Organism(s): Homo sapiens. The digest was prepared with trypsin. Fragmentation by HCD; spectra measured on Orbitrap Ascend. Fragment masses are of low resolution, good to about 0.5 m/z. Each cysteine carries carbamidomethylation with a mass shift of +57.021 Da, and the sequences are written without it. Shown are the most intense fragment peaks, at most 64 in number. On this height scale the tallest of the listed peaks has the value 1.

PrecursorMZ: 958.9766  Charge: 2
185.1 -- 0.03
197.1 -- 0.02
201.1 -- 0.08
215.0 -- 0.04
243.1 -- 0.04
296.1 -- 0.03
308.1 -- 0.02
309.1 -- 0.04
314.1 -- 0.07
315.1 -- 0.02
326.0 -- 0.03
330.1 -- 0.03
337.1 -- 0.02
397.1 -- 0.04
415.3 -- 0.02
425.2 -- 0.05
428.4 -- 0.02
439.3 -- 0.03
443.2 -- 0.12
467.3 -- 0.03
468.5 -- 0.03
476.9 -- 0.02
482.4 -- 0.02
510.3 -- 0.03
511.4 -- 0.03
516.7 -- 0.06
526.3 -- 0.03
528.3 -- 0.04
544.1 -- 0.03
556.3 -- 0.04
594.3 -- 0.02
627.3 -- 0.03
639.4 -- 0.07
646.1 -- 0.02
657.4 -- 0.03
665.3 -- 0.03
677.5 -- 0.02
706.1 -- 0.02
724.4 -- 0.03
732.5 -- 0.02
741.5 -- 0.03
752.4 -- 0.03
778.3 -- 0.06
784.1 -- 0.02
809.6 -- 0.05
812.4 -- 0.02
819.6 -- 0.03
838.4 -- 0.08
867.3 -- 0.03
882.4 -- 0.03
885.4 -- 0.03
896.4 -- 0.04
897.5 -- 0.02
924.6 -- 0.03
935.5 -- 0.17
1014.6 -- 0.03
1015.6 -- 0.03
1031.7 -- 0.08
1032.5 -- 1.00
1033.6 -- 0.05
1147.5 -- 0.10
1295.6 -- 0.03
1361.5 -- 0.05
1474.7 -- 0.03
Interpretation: ELAEITLDPPPNCSAGPK[+8.0142]
Certainty: 99%
PTMs: a heavy SILAC label on K18
Formula: C76[13C]6H133N19[15N]2O29S
Calculated monoisotopic mass: 1915.9441 Da
Precursor neutral mass: 1915.939 Da
Residues the ladder does not order: E1-L2, P11-N12, S14-A15, G16-K18
Identified fragments: 1032.5 is y10 | 935.5 is y9 | 443.2 is b4 | 1147.5 is y11 | 838.4 is y8 | 314.1 is b3 | 639.4 is b6-H2O | 425.2 is b4-H2O | 1033.6 is y10 iso1 | 1361.5 is y13 | 556.3 is b5 | 215.0 is a2 | 309.1 is y3 | 528.3 is a5 | 243.1 is b2 | 1474.7 is y14 | 885.4 is b8 | 752.4 is b7-H2O | 627.3 is y6 | 296.1 is b3-H2O | 724.4 is y7-NH3 | 467.3 is y5 | 657.4 is b6 | 415.3 is a4